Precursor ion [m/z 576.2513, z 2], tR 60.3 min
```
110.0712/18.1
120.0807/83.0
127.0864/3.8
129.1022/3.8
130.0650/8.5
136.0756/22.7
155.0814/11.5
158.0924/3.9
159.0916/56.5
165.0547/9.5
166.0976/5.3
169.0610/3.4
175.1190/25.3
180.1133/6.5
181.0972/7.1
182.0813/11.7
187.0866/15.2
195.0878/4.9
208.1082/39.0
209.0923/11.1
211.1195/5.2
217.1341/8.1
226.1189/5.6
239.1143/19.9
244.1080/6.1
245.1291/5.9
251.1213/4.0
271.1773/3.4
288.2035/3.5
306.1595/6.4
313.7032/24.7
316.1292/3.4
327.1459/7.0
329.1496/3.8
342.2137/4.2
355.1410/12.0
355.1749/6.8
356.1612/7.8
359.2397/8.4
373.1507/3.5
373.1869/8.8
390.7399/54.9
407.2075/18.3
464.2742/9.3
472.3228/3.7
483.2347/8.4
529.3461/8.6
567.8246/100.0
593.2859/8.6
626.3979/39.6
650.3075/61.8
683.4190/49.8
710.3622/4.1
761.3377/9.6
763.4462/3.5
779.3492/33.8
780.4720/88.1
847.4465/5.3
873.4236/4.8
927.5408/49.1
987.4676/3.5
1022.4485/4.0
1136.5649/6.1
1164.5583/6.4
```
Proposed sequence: EGWEGWTMR, secure, 99%
Elemental formula: C51H70N14O15S
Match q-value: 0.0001
Source protein: Cupin domain-containing protein (GQ588_05260, A0A857DIR6)
Position in protein: 32-40
Organism: Dehalobacter restrictus
Stretches of unproven order: G2-W3
Peak labels: 175.1190 -> y1 +R, 306.1595 -> y2 +M, 407.2075 -> y3 +T, 593.2859 -> y4 +W, 650.3075 -> y5 +G, 779.3492 -> y6 +E, 1022.4485 -> y8 +GW, 373.1507 -> b3 +EGW, 158.0924 -> y1-NH3, 761.3377 -> y6-H2O, 169.0610 -> b2-H2O, 355.1410 -> b3-H2O, 159.0916 -> immonium W
Further peaks fit a co-eluting peptide: QPFPGPGLAIR, 2+, precursor 576.83. Ions: 226.1189 -> b2, 288.2035 -> y2, 359.2397 -> y3, 373.1869 -> b3, 472.3228 -> y4, 529.3461 -> y5, 626.3979 -> y6, 683.4190 -> y7, 780.4720 -> y8, 927.5408 -> y9

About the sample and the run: The sample comes from Dehalobacter restrictus. Sonication lysis, ultracentrifugation into soluble and membrane fractions, RapiGest, reduction/alkylation, Trypsin/LysC digestion, C18 stage tip; nanoLC C18 150 min gradient on Orbitrap Exploris 480, DDA top10 HCD. Proteolysis: trypsin. Peptides were fragmented with HCD and the spectra were recorded on Orbitrap Exploris 480.